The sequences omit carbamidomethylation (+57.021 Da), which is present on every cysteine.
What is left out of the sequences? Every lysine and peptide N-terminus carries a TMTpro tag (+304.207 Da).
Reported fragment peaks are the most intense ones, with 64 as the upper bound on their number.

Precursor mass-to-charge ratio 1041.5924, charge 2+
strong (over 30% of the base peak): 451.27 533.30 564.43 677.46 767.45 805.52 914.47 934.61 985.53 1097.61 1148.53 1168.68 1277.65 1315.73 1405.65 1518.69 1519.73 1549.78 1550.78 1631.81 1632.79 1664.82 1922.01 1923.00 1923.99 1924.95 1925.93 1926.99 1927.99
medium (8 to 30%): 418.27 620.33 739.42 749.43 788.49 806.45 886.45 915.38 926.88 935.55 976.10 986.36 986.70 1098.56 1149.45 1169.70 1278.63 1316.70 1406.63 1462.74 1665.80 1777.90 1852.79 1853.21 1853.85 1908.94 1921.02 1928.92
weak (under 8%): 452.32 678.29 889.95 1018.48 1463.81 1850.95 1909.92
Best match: LDSFFAYEQLLK
Probability: 99%
Not ruled out: -
Modified residues: only the fixed ones
Formula: C87[13C]14H154N16[15N]4O26
Precursor error: +0.4 ppm
Bond coverage: 11 of 11
Taxon: Streptomyces formicae
Measured neutral mass: 2081.170 Da
Order taken from the database: none
Fragment annotation: 418.27: b1; 451.27: y1; 452.32: y1 isotope; 533.30: b2; 564.43: y2; 620.33: b3; 677.46: y3; 678.29: y3 isotope; 739.42: a4; 749.43: b4-H2O; 767.45: b4; 788.49: y4-NH3; 805.52: y4; 806.45: y4 isotope; 886.45: a5; 914.47: b5; 915.38: b5 isotope; 934.61: y5; 935.55: y5 isotope; 985.53: b6; 986.36: b6 isotope; 1097.61: y6; 1098.56: y6 isotope; 1148.53: b7; 1149.45: b7 isotope; 1168.68: y7; 1169.70: y7 isotope; 1277.65: b8; 1278.63: b8 isotope; 1315.73: y8; 1316.70: y8 isotope; 1405.65: b9; 1406.63: b9 isotope; 1462.74: y9; 1463.81: y9 isotope; 1518.69: b10; 1519.73: b10 isotope; 1549.78: y10; 1550.78: y10 isotope; 1631.81: b11; 1632.79: b11 isotope; 1664.82: y11; 1665.80: y11 isotope

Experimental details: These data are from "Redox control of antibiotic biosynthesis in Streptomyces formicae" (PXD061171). Sample organism: Streptomyces formicae. Sample conditions: material: whole-cell biomass; medium: SFM agar; time: 5 days growth. The sample was digested using trypsin. Measured on Orbitrap Eclipse (CID). Fragment m/z values are accurate only to about 0.5.